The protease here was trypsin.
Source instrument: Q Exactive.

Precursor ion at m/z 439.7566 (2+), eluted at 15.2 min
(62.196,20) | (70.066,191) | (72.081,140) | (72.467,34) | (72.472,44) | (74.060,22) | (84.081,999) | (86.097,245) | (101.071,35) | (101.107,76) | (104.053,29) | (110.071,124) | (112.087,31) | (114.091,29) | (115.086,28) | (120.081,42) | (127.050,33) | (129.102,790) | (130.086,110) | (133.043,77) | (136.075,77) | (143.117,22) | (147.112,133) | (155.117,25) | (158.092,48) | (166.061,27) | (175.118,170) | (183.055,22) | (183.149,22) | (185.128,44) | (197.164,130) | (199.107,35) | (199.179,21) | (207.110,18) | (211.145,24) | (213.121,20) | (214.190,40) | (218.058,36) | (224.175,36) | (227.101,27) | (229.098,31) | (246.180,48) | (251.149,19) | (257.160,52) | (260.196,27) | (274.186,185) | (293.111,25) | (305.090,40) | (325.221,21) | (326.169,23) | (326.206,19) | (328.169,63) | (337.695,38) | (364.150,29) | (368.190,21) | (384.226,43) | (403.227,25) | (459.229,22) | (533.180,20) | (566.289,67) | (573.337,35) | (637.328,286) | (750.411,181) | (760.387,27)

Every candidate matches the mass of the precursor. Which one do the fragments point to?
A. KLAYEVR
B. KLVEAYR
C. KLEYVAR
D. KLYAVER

The peptide is KLAYEVR (A). b and y ions that find a matching peak: 6 for A, 3 for B, 3 for C and 4 for D.

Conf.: almost certain
Peak identities: 84.081: imm(K-NH3), 637.328: y5+, 86.097: imm(L/I), 274.186: y2+, 750.411: y6+, 175.118: y1+, 72.081: imm(V), 136.075: imm(Y), 101.107: a1+, 566.289: y4+, 257.160: y2-NH3+, 158.092: y1-NH3+, 214.190: a2+, 224.175: b2-H2O+, 112.087: imm(R-NH3), 364.150: AYE internal, 403.227: y3+